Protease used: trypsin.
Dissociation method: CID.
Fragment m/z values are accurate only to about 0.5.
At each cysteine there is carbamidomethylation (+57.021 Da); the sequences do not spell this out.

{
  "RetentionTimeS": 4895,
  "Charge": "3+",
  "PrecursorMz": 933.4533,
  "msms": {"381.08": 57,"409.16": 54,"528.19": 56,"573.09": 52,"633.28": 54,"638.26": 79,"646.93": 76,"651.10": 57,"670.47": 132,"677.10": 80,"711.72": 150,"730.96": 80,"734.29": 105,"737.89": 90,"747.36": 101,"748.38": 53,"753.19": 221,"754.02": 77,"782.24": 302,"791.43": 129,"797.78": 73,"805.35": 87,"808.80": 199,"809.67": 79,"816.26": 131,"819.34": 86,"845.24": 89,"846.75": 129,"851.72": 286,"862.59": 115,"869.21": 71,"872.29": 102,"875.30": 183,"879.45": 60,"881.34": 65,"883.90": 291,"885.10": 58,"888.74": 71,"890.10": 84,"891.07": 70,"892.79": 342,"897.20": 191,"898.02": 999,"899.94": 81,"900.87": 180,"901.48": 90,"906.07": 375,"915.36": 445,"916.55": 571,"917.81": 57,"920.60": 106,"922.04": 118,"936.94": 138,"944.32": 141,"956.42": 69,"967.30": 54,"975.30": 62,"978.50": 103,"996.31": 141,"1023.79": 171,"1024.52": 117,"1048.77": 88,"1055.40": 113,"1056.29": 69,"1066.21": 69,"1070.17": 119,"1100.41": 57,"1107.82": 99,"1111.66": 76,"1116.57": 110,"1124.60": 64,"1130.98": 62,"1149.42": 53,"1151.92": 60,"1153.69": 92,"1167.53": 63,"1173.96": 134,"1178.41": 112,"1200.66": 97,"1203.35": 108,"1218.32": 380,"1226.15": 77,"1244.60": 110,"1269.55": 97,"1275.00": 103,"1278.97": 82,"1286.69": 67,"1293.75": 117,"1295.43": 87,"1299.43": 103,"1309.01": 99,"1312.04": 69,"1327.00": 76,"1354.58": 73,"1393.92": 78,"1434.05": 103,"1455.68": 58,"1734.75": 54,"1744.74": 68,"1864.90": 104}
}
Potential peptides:
#1 ELAQLLQAQNALESAYSQSDAGEFSK (good, 90%)
Modified residues: none | Elemental formula: C120H188N32O45 | Calculated monoisotopic mass: 2797.3406 Da | Mass error: -0.9 ppm | Intensity explained: 20% | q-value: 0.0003 | Stretches of unproven order: E1-L2, A3-L6, Q7-N10, A11-L12, S14-A15, S17-S19, G22-E23, F24-K26
Peak identities: y3 at 381.08, y10++ at 528.19, y6 at 638.26, b13++ at 711.72, y7 or y14++ at 753.19, b15-H2O++ at 782.24, y16++ at 845.24, b16++ at 872.29, b9-NH3 at 978.50, b19++ at 1023.79, y10 at 1055.40, y10 iso1 at 1056.29, y20++ at 1066.21, b21-H2O++ at 1107.82, b21++ at 1116.57, b23-H2O++ or y11-H2O at 1200.66, y11 at 1218.32, y24++ at 1278.97, b12 at 1293.75